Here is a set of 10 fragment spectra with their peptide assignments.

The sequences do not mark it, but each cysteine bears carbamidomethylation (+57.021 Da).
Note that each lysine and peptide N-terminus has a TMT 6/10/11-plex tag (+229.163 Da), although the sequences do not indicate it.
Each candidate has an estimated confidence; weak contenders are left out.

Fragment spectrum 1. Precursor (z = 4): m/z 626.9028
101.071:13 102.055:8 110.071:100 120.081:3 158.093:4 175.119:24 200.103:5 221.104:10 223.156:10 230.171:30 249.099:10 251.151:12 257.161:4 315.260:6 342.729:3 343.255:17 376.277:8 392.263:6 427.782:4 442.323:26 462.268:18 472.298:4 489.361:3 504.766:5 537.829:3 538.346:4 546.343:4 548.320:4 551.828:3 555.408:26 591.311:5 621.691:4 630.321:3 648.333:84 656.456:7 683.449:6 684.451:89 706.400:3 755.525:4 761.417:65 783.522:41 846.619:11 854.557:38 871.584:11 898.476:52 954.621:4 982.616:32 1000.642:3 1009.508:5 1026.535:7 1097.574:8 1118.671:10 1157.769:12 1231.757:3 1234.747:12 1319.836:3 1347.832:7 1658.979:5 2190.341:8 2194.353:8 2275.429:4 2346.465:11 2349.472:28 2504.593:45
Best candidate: LEYLKELPVDKLK
Confidence: very likely
Theoretical neutral mass: 2503.5801 Da
Assignments:
| m/z | ion |
|---|---|
| 102.055 | immonium E |
| 230.171 | cleaved tag |
| 315.260 | a_1 |
| 343.255 | b_1 |
| 376.277 | y_1 |
| 472.298 | b_2 |
| 489.361 | y_2 |
| 846.619 | y_3 |
| 1157.769 | y_6 |
| 1234.747 | b_6 |
| 1319.836 | a_7 |
| 1347.832 | b_7 |
| 1658.979 | b_10 |
| 2504.593 | parent |

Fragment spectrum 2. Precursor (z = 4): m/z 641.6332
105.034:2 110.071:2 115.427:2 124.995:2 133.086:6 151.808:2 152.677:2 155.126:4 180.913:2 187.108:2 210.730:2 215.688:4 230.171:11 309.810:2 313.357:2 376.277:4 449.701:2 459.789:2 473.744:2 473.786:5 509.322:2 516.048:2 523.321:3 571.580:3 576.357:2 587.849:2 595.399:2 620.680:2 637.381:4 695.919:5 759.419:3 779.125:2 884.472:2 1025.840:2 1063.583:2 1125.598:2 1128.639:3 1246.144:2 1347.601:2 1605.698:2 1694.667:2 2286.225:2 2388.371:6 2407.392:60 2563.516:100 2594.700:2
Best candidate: ETKEVQTNELKAEK
Confidence: very likely
Theoretical neutral mass: 2562.5040 Da
Assignments:
| m/z | ion |
|---|---|
| 230.171 | cleaved tag |
| 376.277 | y_1 |
| 473.786 | b_4²⁺ |
| 523.321 | b_5²⁺ |
| 576.357 | y_3 |
| 637.381 | parent-NH3⁴⁺ |
| 695.919 | y_8²⁺ |
| 759.419 | b_9²⁺ |
| 2563.516 | parent |

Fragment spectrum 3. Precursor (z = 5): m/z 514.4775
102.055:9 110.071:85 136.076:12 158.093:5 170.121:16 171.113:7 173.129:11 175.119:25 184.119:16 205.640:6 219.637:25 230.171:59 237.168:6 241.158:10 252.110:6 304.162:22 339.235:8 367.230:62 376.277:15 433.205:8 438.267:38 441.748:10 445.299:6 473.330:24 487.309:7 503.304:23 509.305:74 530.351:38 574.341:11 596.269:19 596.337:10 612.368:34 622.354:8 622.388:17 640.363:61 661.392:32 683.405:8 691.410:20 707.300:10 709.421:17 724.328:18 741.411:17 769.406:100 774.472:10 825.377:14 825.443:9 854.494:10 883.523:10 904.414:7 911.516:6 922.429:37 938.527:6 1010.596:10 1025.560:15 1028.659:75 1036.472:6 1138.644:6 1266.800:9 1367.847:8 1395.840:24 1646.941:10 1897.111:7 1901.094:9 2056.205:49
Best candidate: HAALSLSKEHNPTQYEER
Confidence: near certain
Theoretical neutral mass: 2567.3498 Da
Assignments:
| m/z | ion |
|---|---|
| 102.055 | immonium E |
| 110.071 | immonium H |
| 136.076 | immonium Y |
| 158.093 | y_1-NH3 |
| 175.119 | y_1 |
| 184.119 | b_1²⁺ |
| 219.637 | b_2²⁺ |
| 230.171 | cleaved tag |
| 252.110 | int HN |
| 304.162 | y_2 |
| 339.235 | a_1 |
| 367.230 | b_1 |
| 433.205 | y_3 |
| 438.267 | b_2 |
| 445.299 | int SK |
| 487.309 | int KE |
| 509.305 | b_3 |
| 574.341 | int SKE |
| 596.269 | y_4 |
| 622.388 | b_4 |
| 691.410 | b_5-H2O |
| 707.300 | y_5-NH3 |
| 709.421 | b_5 |
| 724.328 | y_5 |
| 825.377 | y_6 |
| 904.414 | y_7-H2O |
| 922.429 | y_7 |
| 1036.472 | y_8 |
| 1266.800 | b_8 |
| 1367.847 | a_9 |
| 1395.840 | b_9 |
| 1646.941 | b_11 |

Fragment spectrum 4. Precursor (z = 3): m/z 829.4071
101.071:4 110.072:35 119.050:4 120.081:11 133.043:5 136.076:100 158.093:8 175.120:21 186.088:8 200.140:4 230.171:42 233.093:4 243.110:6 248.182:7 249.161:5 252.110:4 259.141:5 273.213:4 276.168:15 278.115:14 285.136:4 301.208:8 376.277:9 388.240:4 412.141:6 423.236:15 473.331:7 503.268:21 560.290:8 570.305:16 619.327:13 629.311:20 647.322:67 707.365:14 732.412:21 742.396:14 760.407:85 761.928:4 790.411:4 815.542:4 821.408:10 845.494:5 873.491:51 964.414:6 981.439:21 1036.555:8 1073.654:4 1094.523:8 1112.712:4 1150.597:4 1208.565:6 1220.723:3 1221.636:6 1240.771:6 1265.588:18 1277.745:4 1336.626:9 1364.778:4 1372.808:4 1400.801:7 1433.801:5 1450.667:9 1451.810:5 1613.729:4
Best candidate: ASDGSLLYNAGNICNHFFTR
Confidence: near certain
Theoretical neutral mass: 2485.2011 Da
Assignments:
| m/z | ion |
|---|---|
| 110.072 | immonium H |
| 120.081 | immonium F |
| 133.043 | immonium C(cam) |
| 136.076 | immonium Y |
| 158.093 | y_1-NH3 |
| 175.120 | y_1 |
| 186.088 | int NA |
| 230.171 | cleaved tag |
| 243.110 | int NAG |
| 252.110 | int NH |
| 259.141 | y_2-NH3 |
| 273.213 | a_1 |
| 276.168 | y_2 |
| 278.115 | int YN |
| 285.136 | int HF |
| 301.208 | b_1 |
| 388.240 | b_2 |
| 412.141 | int CNH |
| 423.236 | y_3 |
| 503.268 | b_3 |
| 560.290 | b_4 |
| 570.305 | y_4 |
| 619.327 | a_5 |
| 629.311 | b_5-H2O |
| 647.322 | b_5 |
| 707.365 | y_5 |
| 732.412 | a_6 |
| 742.396 | b_6-H2O |
| 760.407 | b_6 |
| 821.408 | y_6 |
| 845.494 | a_7 |
| 873.491 | b_7 |
| 964.414 | y_7-NH3 |
| 981.439 | y_7 |
| 1036.555 | b_8 |
| 1094.523 | y_8 |
| 1150.597 | b_9 |
| 1208.565 | y_9 |
| 1221.636 | b_10 |
| 1265.588 | y_10 |
| 1336.626 | y_11 |
| 1450.667 | y_12 |
| 1613.729 | y_13 |

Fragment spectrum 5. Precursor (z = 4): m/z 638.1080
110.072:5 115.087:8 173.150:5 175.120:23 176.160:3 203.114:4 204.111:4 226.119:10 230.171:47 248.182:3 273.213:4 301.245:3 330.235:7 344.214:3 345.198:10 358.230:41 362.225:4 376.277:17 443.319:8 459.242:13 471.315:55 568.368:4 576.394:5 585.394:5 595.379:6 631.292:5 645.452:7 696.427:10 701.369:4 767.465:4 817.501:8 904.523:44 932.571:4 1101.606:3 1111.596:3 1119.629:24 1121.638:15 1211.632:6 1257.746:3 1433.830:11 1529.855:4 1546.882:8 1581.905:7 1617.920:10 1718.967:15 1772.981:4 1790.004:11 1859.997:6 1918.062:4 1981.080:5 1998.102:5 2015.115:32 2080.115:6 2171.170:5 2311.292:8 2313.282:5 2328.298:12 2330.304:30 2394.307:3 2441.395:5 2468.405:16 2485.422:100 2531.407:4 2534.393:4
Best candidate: QIPQATASM(ox)KDGKWER
Confidence: very likely
Theoretical neutral mass: 2548.4040 Da
Assignments:
| m/z | ion |
|---|---|
| 175.120 | y_1 |
| 230.171 | cleaved tag |
| 330.235 | a_1 |
| 358.230 | b_1 |
| 443.319 | a_2 |
| 471.315 | b_2 |
| 568.368 | b_3 |
| 696.427 | b_4 |
| 767.465 | b_5 |
| 904.523 | y_5 |
| 1546.882 | y_9-CH4SO |
| 1581.905 | b_11-CH4SO |
| 1617.920 | y_10-CH4SO |
| 1718.967 | y_11-CH4SO |
| 1790.004 | y_12-CH4SO |
| 1918.062 | y_13-CH4SO |
| 2015.115 | y_14-CH4SO |

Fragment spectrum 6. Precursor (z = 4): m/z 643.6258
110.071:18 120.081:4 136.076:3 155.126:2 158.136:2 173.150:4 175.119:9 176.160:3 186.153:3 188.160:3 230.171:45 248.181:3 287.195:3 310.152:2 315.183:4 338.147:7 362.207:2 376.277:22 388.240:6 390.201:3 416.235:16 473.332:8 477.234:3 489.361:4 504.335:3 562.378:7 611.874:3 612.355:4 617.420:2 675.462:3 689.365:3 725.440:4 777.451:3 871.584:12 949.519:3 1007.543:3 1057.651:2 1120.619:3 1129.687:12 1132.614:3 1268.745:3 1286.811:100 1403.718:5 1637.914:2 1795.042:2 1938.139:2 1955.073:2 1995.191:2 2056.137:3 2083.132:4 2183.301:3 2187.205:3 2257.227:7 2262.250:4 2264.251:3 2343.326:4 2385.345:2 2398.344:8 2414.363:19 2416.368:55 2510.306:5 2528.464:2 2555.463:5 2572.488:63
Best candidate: CSPYKKLTECQLK
Confidence: very likely
Theoretical neutral mass: 2570.4736 Da
Assignments:
| m/z | ion |
|---|---|
| 136.076 | immonium Y |
| 230.171 | cleaved tag |
| 362.207 | a_1 |
| 376.277 | y_1 |
| 390.201 | b_1 |
| 477.234 | b_2 |
| 489.361 | y_2 |
| 617.420 | y_3 |
| 777.451 | y_4 |
| 1007.543 | y_6 |
| 1120.619 | y_7 |
| 1795.042 | b_9 |
| 1955.073 | b_10 |
| 2083.132 | b_11 |

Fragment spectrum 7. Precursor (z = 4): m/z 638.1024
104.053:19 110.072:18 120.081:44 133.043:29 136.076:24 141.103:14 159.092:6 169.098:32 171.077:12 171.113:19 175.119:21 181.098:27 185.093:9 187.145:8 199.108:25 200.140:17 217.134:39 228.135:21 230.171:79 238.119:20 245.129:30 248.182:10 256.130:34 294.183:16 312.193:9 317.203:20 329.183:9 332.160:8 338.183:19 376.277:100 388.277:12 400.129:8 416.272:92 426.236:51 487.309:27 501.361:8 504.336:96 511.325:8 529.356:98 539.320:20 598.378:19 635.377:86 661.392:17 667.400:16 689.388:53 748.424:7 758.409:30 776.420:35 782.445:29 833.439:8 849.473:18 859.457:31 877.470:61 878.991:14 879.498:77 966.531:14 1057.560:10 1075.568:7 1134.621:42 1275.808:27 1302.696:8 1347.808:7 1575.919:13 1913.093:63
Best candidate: SVLCSTPTINIPASPFMQK
Confidence: near certain
Theoretical neutral mass: 2548.3799 Da
Assignments:
| m/z | ion |
|---|---|
| 104.053 | immonium M |
| 120.081 | immonium F |
| 133.043 | immonium C(cam) |
| 141.103 | int PA-CO |
| 169.098 | int PA |
| 171.113 | int TP-CO |
| 181.098 | int TP-H2O |
| 185.093 | int SP |
| 199.108 | int TP |
| 200.140 | int IN-CO |
| 217.134 | int PF-CO |
| 228.135 | int IN |
| 230.171 | cleaved tag |
| 238.119 | int PAS-H2O |
| 245.129 | int PF |
| 256.130 | int PAS |
| 294.183 | int PTI-H2O |
| 312.193 | int PTI |
| 317.203 | b_1 |
| 329.183 | int TIN |
| 332.160 | int SPF |
| 376.277 | y_1 |
| 388.277 | a_2 |
| 416.272 | b_2 |
| 426.236 | int PTIN |
| 487.309 | y_2-NH3 |
| 501.361 | a_3 |
| 504.336 | y_2 |
| 529.356 | b_3 |
| 539.320 | int PTINI |
| 635.377 | y_3 |
| 661.392 | a_4 |
| 689.388 | b_4 |
| 748.424 | a_5 |
| 758.409 | b_5-H2O |
| 776.420 | b_5 |
| 782.445 | y_4 |
| 849.473 | a_6 |
| 859.457 | b_6-H2O |
| 877.470 | b_6 |
| 879.498 | y_5 |
| 966.531 | y_6 |
| 1057.560 | b_8-H2O |
| 1075.568 | b_8 |
| 1134.621 | y_8 |
| 1302.696 | b_10 |

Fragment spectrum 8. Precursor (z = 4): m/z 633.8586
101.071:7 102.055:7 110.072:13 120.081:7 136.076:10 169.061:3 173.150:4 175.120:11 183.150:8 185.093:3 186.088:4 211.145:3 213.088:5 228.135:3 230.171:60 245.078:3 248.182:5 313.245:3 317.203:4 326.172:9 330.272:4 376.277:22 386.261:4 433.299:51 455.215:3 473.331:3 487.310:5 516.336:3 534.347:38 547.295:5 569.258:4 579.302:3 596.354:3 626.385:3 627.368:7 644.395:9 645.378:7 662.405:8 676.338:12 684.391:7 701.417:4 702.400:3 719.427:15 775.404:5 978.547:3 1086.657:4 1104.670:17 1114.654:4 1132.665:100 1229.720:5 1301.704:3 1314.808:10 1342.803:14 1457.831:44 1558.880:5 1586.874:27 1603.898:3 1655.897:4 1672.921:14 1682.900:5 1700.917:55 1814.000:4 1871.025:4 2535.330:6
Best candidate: STEEVKPIDENLGQTGK
Confidence: near certain
Theoretical neutral mass: 2531.4051 Da
Assignments:
| m/z | ion |
|---|---|
| 101.071 | immonium Q |
| 102.055 | immonium E |
| 183.150 | int PI-CO |
| 186.088 | int GQ |
| 211.145 | int PI |
| 228.135 | int NL |
| 230.171 | cleaved tag |
| 245.078 | int DE |
| 317.203 | b_1 |
| 326.172 | int PID |
| 376.277 | y_1 |
| 433.299 | y_2 |
| 455.215 | int PIDE |
| 516.336 | y_3-H2O |
| 534.347 | y_3 |
| 547.295 | b_3 |
| 569.258 | int PIDEN |
| 644.395 | y_4-H2O |
| 645.378 | y_4-NH3 |
| 662.405 | y_4 |
| 676.338 | b_4 |
| 701.417 | y_5-H2O |
| 702.400 | y_5-NH3 |
| 719.427 | y_5 |
| 775.404 | b_5 |
| 1104.670 | a_6 |
| 1114.654 | b_6-H2O |
| 1132.665 | b_6 |
| 1229.720 | b_7 |
| 1314.808 | a_8 |
| 1342.803 | b_8 |
| 1457.831 | b_9 |
| 1558.880 | a_10 |
| 1586.874 | b_10 |
| 1672.921 | a_11 |
| 1682.900 | b_11-H2O |
| 1700.917 | b_11 |
| 1814.000 | b_12 |
| 1871.025 | b_13 |

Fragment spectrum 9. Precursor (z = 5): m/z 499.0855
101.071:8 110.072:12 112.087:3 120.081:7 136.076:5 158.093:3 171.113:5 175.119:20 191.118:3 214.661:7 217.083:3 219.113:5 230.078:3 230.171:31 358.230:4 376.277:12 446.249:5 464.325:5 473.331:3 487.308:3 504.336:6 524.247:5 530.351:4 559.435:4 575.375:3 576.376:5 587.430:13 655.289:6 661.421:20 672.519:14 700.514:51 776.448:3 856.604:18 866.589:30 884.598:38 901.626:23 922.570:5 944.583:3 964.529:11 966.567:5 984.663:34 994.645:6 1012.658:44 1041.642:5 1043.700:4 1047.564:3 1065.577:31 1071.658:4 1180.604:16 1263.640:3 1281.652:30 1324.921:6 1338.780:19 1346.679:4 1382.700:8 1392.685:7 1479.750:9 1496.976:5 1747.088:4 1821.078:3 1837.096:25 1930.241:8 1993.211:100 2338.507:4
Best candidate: KLPSQPTTDTSTDKER
Confidence: near certain
Theoretical neutral mass: 2490.3898 Da
Assignments:
| m/z | ion |
|---|---|
| 101.071 | immonium Q |
| 112.087 | immonium R-NH3 |
| 158.093 | y_1-NH3 |
| 175.119 | y_1 |
| 217.083 | int TD |
| 230.171 | cleaved tag |
| 487.308 | int KE |
| 559.435 | a_1 |
| 587.430 | b_1 |
| 661.421 | y_3 |
| 672.519 | a_2 |
| 700.514 | b_2 |
| 776.448 | y_4 |
| 856.604 | a_4 |
| 866.589 | b_4-H2O |
| 884.598 | b_4 |
| 964.529 | y_6 |
| 984.663 | a_5 |
| 994.645 | b_5-H2O |
| 1012.658 | b_5 |
| 1047.564 | y_7-H2O |
| 1065.577 | y_7 |
| 1180.604 | y_8 |
| 1263.640 | y_9-H2O |
| 1281.652 | y_9 |
| 1382.700 | y_10 |
| 1479.750 | y_11 |

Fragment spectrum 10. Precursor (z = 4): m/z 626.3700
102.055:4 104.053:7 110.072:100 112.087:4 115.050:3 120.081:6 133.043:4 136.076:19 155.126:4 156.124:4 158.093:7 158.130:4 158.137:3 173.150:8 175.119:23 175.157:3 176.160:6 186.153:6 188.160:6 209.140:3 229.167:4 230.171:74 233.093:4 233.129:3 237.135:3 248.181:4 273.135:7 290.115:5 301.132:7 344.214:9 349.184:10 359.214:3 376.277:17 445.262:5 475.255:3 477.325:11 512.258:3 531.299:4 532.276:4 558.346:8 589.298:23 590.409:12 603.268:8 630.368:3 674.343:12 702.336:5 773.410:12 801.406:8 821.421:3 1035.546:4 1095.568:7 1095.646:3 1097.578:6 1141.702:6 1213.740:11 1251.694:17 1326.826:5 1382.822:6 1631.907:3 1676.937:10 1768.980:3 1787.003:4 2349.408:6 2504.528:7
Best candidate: RDQVFKVCANHVITK
Confidence: very likely
Theoretical neutral mass: 2501.4509 Da
Assignments:
| m/z | ion |
|---|---|
| 110.072 | immonium H |
| 112.087 | immonium R-NH3 |
| 120.081 | immonium F |
| 133.043 | immonium C(cam) |
| 230.171 | cleaved tag |
| 376.277 | y_1 |
| 477.325 | y_2 |
| 590.409 | y_3 |
| 1676.937 | b_10 |

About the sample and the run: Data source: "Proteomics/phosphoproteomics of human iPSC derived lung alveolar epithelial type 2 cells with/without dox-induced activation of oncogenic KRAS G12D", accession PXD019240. The sample comes from Homo sapiens. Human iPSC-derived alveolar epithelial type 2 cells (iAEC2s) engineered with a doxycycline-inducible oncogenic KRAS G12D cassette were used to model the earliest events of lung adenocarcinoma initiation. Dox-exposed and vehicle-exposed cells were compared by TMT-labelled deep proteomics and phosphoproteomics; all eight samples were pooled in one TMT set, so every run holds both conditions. The proteins were cleaved with trypsin. The instrument used was Q Exactive HF-X. Peaks come from MaxQuant's processed lists, in which most multiply charged fragments are given as 1+.